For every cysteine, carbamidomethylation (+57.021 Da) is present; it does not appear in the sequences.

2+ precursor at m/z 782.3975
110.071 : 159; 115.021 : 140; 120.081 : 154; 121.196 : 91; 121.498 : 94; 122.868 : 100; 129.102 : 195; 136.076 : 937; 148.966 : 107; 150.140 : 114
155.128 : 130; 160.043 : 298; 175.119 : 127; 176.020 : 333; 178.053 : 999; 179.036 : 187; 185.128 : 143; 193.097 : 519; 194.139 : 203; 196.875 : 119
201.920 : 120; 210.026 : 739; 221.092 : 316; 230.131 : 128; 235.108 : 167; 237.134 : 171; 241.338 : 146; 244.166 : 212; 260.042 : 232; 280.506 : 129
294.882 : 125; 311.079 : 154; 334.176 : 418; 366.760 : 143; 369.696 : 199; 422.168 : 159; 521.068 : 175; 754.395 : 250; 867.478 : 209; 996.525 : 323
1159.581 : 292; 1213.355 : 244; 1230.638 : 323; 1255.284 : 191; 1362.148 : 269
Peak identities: immonium Y 136.076, a2 193.097, b3 334.176, y8 996.525, b2 221.092, y9 1159.581, y6 754.395, y7 867.478, immonium H 110.071, y1 175.119
Match: GYIAYELNSLQHR
Probability: 0.99
Also possible: none
Modifications: none
Formula: C70H106N20O21
Monoisotopic mass: 1562.7841 Da
Intensity explained: 32%
Backbone bonds with an ion: 7 of 12
Protein's organism: Homo sapiens
Precursor neutral mass: 1562.780 Da

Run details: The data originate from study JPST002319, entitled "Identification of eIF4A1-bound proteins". The biological material was derived from Homo sapiens. The study identifies proteins bound to the translation initiation factor eIF4A1 in HEK293 cells. Lysates from unlabelled naive cells and heavy-labelled cells expressing SBP-tagged eIF4A1 were subjected to streptavidin pulldown and pooled for a single SILAC LC-MS/MS analysis. Sample details: strain: HEK293; material: cells; extract: streptavidin pulldown; silac mix: light naive cells vs heavy SBP-tagged eIF4A1-expressing cells. Proteins were proteolysed with trypsin. The instrument used was Q Exactive.